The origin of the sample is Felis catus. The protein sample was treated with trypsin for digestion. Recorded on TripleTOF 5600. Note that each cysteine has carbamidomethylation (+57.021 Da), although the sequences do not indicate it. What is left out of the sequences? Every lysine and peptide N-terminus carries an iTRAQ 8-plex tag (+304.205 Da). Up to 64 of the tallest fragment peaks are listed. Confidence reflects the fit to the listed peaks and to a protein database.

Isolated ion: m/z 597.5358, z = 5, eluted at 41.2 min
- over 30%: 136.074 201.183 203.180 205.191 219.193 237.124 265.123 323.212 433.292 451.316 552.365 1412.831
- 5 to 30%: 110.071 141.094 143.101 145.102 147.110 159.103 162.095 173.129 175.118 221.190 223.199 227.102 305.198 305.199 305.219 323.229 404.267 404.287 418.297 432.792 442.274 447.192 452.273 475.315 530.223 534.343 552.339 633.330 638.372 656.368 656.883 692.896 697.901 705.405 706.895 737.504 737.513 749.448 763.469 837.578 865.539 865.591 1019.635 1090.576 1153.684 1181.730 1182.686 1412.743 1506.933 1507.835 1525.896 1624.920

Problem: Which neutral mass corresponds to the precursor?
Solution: Computed: 2982.643 Da. Method: (m/z − 1.00728) × 5.

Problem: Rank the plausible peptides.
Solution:
#1 KQPGYETLVVTYEDSITK - 99%

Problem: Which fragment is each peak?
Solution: 136.074 = imm Y; 433.292 = b2^2; 451.316 = y1; 534.343 = y2-18; 552.365 = y2; 656.368 = b6^2; 697.901 = b7-18^2; 706.895 = b7^2; 737.513 = b1; 837.578 = a2; 1019.635 = b4; 1182.686 = b5; 1507.835 = b8-18; 1525.896 = b8; 1624.920 = b9

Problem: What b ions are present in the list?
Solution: b1, b2, b4, b5, b6, b7, b8 and b9.

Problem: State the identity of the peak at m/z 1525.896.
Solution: The peak at m/z 1525.896 is the ion b8, which here means the first 8 residues (KQPGYETL), charge 1+.

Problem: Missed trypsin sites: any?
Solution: No cut occurred after K1, so the count is 1.